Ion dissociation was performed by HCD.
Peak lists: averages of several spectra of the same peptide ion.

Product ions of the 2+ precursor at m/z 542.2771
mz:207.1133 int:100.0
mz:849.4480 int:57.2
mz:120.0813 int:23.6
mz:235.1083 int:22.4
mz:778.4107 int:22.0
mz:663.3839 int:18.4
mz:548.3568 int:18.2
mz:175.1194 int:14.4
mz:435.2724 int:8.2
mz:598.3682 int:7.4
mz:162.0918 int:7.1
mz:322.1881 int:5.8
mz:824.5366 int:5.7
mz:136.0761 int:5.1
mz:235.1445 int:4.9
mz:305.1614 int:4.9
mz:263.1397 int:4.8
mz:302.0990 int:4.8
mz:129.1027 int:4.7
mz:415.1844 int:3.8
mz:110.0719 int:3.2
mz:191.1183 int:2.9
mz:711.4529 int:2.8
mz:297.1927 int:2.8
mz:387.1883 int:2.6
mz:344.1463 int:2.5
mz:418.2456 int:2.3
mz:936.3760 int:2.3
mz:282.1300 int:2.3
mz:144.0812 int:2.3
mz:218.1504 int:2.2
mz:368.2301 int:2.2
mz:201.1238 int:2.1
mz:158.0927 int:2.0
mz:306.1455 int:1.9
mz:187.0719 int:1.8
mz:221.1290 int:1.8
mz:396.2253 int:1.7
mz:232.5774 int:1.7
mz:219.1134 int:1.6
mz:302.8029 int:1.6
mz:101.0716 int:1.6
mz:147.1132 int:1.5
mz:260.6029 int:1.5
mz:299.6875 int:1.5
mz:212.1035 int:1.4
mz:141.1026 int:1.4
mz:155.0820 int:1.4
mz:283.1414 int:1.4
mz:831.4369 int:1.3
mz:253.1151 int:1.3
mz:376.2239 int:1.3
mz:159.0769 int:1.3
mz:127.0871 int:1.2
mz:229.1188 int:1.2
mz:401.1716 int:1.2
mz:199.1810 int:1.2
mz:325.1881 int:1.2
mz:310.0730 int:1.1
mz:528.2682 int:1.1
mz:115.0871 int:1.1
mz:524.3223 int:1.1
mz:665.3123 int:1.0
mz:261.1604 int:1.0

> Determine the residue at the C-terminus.
The residue is arginine (R).

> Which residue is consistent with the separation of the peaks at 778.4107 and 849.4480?
The gap equals 71.0373 and corresponds to alanine (A), which has a residue mass of 71.0371.

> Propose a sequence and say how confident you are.
1. SFADDIIFR | 0.99

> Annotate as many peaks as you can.
imm(F) (120.0813), y1-NH3 (158.0927), internal-AD-CO (159.0769), y1 (175.1194), internal-AD (187.0719), internal-FA-CO (191.1183), internal-DI-CO (201.1238), a2 (207.1133), internal-FA (219.1134), internal-DI (229.1188), b2 (235.1083), internal-IF (261.1604), internal-ADD (302.0990), y2-NH3 (305.1614), b3 (306.1455), y2 (322.1881), internal-DDI (344.1463), internal-ADDI (415.1844), y3-NH3 (418.2456), y3 (435.2724), y4 (548.3568), y5 (663.3839), y6 (778.4107), y7-H2O (831.4369), y7 (849.4480)

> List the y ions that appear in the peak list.
y1, y2, y3, y4, y5, y6 and y7.

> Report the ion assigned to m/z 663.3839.
The ion y5 accounts for m/z 663.3839: the last 5 residues (DIIFR), charge 1+.

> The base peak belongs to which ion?
Assignment for m/z 207.1133: a2, i.e. the first 2 residues (SF), charge 1+, minus CO.